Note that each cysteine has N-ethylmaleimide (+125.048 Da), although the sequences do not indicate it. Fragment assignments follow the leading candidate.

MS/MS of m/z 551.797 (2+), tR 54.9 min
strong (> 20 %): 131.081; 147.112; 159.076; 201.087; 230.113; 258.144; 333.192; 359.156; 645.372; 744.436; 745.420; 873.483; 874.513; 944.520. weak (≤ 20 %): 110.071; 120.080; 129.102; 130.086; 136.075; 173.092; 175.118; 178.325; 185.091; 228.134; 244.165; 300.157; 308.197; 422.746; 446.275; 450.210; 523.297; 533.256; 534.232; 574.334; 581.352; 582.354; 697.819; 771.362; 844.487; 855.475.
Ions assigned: 147.112: y1 +K, 333.192: y2 +W, 446.275: y3 +L, 574.334: y4 +Q, 645.372: y5 +A, 744.436: y6 +V, 873.483: y7 +E, 944.520: y8 +A, 159.076: b2 +SA, 230.113: b3 +A, 359.156: b4 +E, 129.102: y1-H2O, 130.086: y1-NH3, 855.475: y7-H2O, 131.081: a2, 173.092: AE-CO internal, 201.087: AE internal, 300.157: AEV internal
Matches:
* SAAEVAQLWK, probability 0.99
Modifications: none
Intensity explained: 68%
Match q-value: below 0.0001
Specificity: one end was not made by the enzyme
Order not shown by the fragments: S1-A2

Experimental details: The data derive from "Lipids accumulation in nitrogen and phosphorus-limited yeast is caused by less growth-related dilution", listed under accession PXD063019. The study covers Yarrowia lipolytica and Rhodotorula toruloides. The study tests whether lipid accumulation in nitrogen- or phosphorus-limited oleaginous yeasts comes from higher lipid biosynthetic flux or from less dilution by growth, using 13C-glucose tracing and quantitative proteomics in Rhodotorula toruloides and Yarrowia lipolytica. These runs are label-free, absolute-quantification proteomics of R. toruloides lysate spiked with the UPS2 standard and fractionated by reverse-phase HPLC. Sample details: strain: IFO0880; material: cells; method: label-free data-dependent acquisition, Orbitrap Fusion Lumos. Protease: trypsin. Method used for fragmentation: HCD.